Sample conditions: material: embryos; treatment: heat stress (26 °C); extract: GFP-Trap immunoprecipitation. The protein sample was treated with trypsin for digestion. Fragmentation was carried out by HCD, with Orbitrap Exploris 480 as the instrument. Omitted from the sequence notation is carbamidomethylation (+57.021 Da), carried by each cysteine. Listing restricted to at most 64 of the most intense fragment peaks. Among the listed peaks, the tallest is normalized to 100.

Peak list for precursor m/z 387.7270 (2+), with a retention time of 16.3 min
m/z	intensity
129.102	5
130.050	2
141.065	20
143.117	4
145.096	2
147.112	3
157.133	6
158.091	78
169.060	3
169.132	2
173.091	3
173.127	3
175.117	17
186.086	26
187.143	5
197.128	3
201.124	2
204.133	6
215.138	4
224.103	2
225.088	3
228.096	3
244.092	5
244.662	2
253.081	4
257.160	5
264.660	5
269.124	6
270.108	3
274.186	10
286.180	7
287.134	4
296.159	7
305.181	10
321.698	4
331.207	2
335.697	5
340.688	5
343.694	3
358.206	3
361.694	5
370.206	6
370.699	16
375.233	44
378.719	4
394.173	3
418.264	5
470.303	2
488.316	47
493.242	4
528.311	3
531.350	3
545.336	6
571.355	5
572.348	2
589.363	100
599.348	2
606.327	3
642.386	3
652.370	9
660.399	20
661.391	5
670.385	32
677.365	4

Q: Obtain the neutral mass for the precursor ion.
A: Neutral mass: 773.439 Da; formula: (m/z − 1.00728) × 2.

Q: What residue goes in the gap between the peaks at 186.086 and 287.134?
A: A gap of 101.048 fits threonine (T), residue mass 101.048.

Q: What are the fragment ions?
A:
  175.117 y1
  274.186 y2
  375.233 y3
  488.316 y4
  244.662 y4++
  589.363 y5
  660.399 y6
  186.086 b2
  287.134 b3
  257.160 y2-NH3
  358.206 y3-NH3
  470.303 y4-H2O
  571.355 y5-H2O
  286.180 y5-H2O++
  642.386 y6-H2O
  321.698 y6-H2O++
  169.060 b2-NH3
  269.124 b3-H2O
  270.108 b3-NH3
  158.091 a2
  378.719 precursor-H2O++
  145.096 internal AT-CO
  173.091 internal AT
  173.127 internal TV-CO
  187.143 internal TL-CO
  197.128 internal TL-H2O
  201.124 internal TV
  215.138 internal TL

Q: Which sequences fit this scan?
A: NATLTVR
Assignment confidence: very high